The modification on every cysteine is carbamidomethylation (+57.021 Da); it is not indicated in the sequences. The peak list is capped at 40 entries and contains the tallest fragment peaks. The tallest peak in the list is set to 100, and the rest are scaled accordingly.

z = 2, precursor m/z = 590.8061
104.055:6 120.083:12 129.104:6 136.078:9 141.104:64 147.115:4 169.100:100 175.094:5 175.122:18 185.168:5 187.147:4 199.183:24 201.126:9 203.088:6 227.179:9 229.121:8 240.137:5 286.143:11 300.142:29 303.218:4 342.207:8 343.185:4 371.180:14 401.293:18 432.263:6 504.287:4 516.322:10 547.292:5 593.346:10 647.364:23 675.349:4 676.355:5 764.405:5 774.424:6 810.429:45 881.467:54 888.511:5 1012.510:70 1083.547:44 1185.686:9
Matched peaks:
| m/z | ion |
|---|---|
| 175.12 | y1 +R |
| 401.29 | y3 +II |
| 516.32 | y4 +D |
| 647.36 | y5 +M |
| 810.43 | y6 +Y |
| 881.47 | y7 +A |
| 1012.51 | y8 +M |
| 1083.55 | y9 +A |
| 169.10 | b2 +PA |
| 300.14 | b3 +M |
| 371.18 | b4 +A |
| 141.10 | a2 |
| 343.19 | a4 |
| 175.09 | AM-28 internal |
| 199.18 | II-28 internal |
| 201.13 | DI-28 internal |
| 203.09 | AM internal |
| 227.18 | II internal |
| 229.12 | DI internal |
| 342.21 | DII internal |
| 104.06 | imm(M) |
| 136.08 | imm(Y) |
Possible sequences:
1) PAMAYMDIIR, very strong
Molecular formula: C52H85N13O14S2; Theoretical neutral mass: 1179.5780 Da; Matched intensity: 84%; Bonds covered: 8 of 9; Species: Brochothrix thermosphacta; Precursor neutral mass: 1179.598 Da

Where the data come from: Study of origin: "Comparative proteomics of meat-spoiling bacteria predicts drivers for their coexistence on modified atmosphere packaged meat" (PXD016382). Sample details: material: bacterial cells; medium: meat simulation medium; time: exponential growth phase. Enzymatic digestion was performed using trypsin. Which instrument and fragmentation? Q Exactive HF-X and HCD.